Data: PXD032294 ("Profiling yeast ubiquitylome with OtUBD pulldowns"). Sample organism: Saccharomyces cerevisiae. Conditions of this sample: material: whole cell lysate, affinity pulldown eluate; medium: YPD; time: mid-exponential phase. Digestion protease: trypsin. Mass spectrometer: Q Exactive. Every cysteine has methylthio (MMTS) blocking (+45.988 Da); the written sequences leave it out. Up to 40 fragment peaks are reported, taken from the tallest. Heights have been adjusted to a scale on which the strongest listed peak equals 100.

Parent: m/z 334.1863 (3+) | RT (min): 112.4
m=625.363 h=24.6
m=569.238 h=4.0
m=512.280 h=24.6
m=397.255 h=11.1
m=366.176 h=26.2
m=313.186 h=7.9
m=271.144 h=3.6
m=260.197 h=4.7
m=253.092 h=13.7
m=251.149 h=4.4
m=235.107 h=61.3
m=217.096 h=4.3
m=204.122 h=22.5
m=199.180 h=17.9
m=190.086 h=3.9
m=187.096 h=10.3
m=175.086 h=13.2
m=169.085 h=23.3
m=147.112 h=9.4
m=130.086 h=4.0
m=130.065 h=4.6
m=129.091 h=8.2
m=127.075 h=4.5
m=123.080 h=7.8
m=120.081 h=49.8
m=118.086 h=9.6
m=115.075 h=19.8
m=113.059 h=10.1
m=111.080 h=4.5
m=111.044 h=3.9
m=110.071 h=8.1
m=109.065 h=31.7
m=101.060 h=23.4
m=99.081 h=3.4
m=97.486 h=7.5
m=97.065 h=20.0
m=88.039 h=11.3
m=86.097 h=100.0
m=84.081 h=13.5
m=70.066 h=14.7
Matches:
1) DFLLDHLK [confident]
Modified residues: none; Elemental formula: C47H73N11O13; Calculated monoisotopic mass: 999.5389 Da; Mass error: -1.9 ppm; Bonds covered: 5 of 7; From protein: [NU+] prion formation protein 1 (NEW1, Q08972); Organism: Saccharomyces cerevisiae; Measured neutral mass: 999.537 Da; Order taken from the database: D1-L3
Peak assignments:
m=625.363 h=24.6 = y5
m=569.238 h=4.0 = ?
m=512.280 h=24.6 = y4
m=397.255 h=11.1 = y3
m=366.176 h=26.2 = LDH internal
m=313.186 h=7.9 = y5++
m=271.144 h=3.6 = ?
m=260.197 h=4.7 = y2
m=253.092 h=13.7 = DH internal
m=251.149 h=4.4 = HL internal
m=235.107 h=61.3 = a2
m=217.096 h=4.3 = ?
m=204.122 h=22.5 = ?
m=199.180 h=17.9 = ?
m=190.086 h=3.9 = ?
m=187.096 h=10.3 = ?
m=175.086 h=13.2 = ?
m=169.085 h=23.3 = ?
m=147.112 h=9.4 = y1
m=130.086 h=4.0 = y1-NH3
m=130.065 h=4.6 = ?
m=129.091 h=8.2 = ?
m=127.075 h=4.5 = ?
m=123.080 h=7.8 = ?
m=120.081 h=49.8 = Imm-F
m=118.086 h=9.6 = ?
m=115.075 h=19.8 = ?
m=113.059 h=10.1 = ?
m=111.080 h=4.5 = ?
m=111.044 h=3.9 = ?
m=110.071 h=8.1 = Imm-H
m=109.065 h=31.7 = ?
m=101.060 h=23.4 = ?
m=99.081 h=3.4 = ?
m=97.486 h=7.5 = ?
m=97.065 h=20.0 = ?
m=88.039 h=11.3 = a1
m=86.097 h=100.0 = Imm-L/I
m=84.081 h=13.5 = Imm-K-NH3
m=70.066 h=14.7 = ?